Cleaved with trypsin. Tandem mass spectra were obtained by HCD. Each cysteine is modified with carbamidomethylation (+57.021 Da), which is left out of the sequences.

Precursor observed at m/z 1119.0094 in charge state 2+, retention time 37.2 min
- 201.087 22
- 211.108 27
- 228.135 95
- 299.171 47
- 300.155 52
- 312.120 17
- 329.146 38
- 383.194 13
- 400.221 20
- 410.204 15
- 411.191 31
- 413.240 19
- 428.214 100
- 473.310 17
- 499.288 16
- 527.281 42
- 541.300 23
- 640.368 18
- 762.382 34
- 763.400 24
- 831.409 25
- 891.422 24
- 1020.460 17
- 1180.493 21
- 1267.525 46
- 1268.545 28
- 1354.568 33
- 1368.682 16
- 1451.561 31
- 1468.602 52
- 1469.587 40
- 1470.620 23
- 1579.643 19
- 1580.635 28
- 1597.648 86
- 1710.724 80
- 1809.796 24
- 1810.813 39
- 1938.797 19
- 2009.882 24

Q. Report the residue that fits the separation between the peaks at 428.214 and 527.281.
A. Subtraction gives 99.067, which matches the residue mass of valine (V) (99.068).

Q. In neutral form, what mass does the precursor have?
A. 2236.004 Da, the result of (m/z minus 1.00728) times 2.

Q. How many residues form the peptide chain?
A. Residues: 19.

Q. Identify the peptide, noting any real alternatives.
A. {"VQAEVIENSSCEECENVIK": "confident"}

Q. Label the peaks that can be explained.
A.
int. AE 201.087
b(2)-NH3 211.108
b(2) 228.135
b(3) 299.171
int. AEV 300.155
int. QAE 329.146
a(4) 400.221
b(4)-H2O 410.204
b(4)-NH3 411.191
int. AEVI 413.240
b(4) 428.214
y(4) 473.310
a(5) 499.288
b(5) 527.281
b(6) 640.368
y(6) 762.382
y(7) 891.422
y(8) 1020.460
y(9) 1180.493
y(10) 1267.525
y(11) 1354.568
y(12)-NH3 1451.561
y(12) 1468.602
y(13)-H2O 1579.643
y(13)-NH3 1580.635
y(13) 1597.648
y(14) 1710.724
y(15) 1809.796
y(15) 13C 1810.813
y(17) 2009.882

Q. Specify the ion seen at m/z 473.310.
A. m/z 473.310 is due to y(4), that is, the last 4 residues (NVIK), charge 1+.

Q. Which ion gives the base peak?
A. The identity of the m/z 428.214 peak is b(4): the first 4 residues (VQAE), charge 1+.

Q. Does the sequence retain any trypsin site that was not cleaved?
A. No site was missed.

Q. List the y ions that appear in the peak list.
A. y4, y6, y7, y8, y9, y10, y11, y12, y13, y14, y15 and y17.